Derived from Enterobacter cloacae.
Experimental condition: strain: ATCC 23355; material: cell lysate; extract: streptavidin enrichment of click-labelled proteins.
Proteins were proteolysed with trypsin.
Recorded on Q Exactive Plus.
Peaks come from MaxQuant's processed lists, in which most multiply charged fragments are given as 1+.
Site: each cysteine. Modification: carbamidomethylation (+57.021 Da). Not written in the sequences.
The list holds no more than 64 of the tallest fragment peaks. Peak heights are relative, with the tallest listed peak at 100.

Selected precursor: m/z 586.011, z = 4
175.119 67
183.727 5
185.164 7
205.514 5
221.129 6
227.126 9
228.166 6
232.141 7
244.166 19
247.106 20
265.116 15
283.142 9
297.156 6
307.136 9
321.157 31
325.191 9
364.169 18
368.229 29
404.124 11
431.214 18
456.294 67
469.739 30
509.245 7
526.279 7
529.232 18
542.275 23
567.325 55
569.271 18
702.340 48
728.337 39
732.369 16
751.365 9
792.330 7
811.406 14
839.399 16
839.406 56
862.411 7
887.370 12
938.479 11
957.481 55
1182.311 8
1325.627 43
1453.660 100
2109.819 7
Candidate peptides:
* TRESVEHVLCNECPTCHGR: 99%
Mods: only the fixed ones
Explained intensity: 32%
Backbone bonds with an ion: 10 of 18
Neutral mass: 2340.015 Da
Order not fixed by the main ion series: T1-E6, C10-N11, P14-T15, C16-H17
Labelled peaks:
175.119 → y1
232.141 → y2
265.116 → y4++
364.169 → y6++
404.124 → int. CNE
469.739 → b8++
526.279 → b9++
529.232 → y4
702.340 → b6
811.406 → a7
839.399 → b7
887.370 → y7
938.479 → b8
1325.627 → b11